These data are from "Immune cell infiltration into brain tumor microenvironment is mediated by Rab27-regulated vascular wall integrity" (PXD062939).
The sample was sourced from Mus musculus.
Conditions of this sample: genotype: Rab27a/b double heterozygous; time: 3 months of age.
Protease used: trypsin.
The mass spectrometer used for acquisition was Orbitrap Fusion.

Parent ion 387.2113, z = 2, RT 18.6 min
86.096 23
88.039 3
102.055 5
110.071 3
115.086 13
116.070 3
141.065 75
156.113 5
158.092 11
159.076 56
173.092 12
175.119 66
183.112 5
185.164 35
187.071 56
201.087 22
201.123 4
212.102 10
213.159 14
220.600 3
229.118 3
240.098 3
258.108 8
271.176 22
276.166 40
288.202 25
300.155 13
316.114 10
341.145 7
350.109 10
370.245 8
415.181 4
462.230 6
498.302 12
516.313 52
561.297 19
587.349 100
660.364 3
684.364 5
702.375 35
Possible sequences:
1. ADAEVLR (95%)
Molecular formula: C32H56N10O12 | Theoretical neutral mass: 772.4079 Da | Mass error: +0.2 ppm | Bonds covered: 5 of 6 | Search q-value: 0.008 | Protein match: Annexin A5 (Anxa5, P48036) | Organism: Mus musculus | Observed mass: 772.408 Da
Fragment annotation: {"y1": 175.119, "y2": 288.202, "y4": 516.313, "y5": 587.349, "y6": 702.375, "b2": 187.071, "b3": 258.108, "y1-NH3": 158.092, "y2-NH3": 271.176, "y3-NH3": 370.245, "y4-H2O": 498.302, "y6-H2O": 684.364, "b3-H2O": 240.098, "a2": 159.076, "int(AE-CO)": 173.092, "int(VL-CO)": 185.164, "int(AE)": 201.087, "int(EV-CO)": 201.123, "int(VL)": 213.159, "int(EV)": 229.118, "int(AEV)": 300.155, "int(DAE)": 316.114, "int(DAEV)": 415.181, "imm. L/I": 86.096, "imm. D": 88.039, "imm. E": 102.055}